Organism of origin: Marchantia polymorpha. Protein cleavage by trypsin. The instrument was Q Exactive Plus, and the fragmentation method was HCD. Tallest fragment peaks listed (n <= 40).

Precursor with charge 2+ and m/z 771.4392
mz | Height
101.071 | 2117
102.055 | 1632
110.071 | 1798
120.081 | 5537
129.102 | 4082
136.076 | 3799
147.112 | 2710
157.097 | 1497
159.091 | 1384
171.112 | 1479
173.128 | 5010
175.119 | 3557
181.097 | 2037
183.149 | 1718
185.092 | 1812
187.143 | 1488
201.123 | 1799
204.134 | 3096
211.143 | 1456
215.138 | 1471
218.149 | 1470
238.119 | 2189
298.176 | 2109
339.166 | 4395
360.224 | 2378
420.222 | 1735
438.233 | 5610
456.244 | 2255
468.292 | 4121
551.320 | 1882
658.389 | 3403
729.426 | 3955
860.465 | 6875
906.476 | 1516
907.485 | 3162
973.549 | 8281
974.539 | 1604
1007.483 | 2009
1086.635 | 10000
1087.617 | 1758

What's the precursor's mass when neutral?
Result 1540.864 Da; calc: (m/z − 1.00728) × 2.

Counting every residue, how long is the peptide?
16 amino acid residues.

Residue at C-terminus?
Lysine [K].

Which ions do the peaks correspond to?
1086.64,y11
973.55,y10
860.47,y9
438.23,b5-H2O
173.13,int TV-CO
339.17,b4-H2O
129.10,y1-H2O
729.43,y8
658.39,y7
204.13,y2
147.11,y1
360.22,y4
456.24,b5
238.12,b3-H2O
101.07,Q immonium
298.18,int PTV
551.32,b6-H2O
201.12,int TV
157.10,int GV
171.11,int GL

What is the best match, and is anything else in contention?
TGPTVILMAGLQGVGK - firm

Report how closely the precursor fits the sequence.
Calc. m/z 771.4396, error -0.6 ppm.

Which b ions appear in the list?
b5.

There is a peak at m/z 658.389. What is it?
m/z 658.389 = y7; the last 7 residues (GLQGVGK), charge 1+.